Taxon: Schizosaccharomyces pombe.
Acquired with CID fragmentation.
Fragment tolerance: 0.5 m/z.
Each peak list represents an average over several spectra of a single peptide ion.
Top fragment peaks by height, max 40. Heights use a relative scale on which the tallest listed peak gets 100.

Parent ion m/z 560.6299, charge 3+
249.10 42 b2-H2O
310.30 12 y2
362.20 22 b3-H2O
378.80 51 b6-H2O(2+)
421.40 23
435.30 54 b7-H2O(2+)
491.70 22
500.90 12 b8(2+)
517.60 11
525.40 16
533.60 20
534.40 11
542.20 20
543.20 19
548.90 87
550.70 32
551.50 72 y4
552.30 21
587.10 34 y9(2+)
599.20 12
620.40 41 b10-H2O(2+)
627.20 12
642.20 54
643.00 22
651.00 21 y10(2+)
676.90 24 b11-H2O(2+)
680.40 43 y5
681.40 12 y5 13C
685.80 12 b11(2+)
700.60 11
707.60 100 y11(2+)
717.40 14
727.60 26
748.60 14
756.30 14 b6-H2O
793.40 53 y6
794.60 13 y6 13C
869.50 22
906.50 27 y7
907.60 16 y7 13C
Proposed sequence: EHIQHELLEQLYK
Certainty: very high, 99%
Mods: none | Elemental formula: C76H118N20O23 | Calculated mass: 1678.8679 Da | Backbone bonds with an ion: 8 of 12 | Source protein: Vacuolar protein sorting-associated protein 1 (vps1, Q9URZ5) | Residues whose order the peaks leave open: E1-H2, H5-E6, Q10-L11, Y12-K13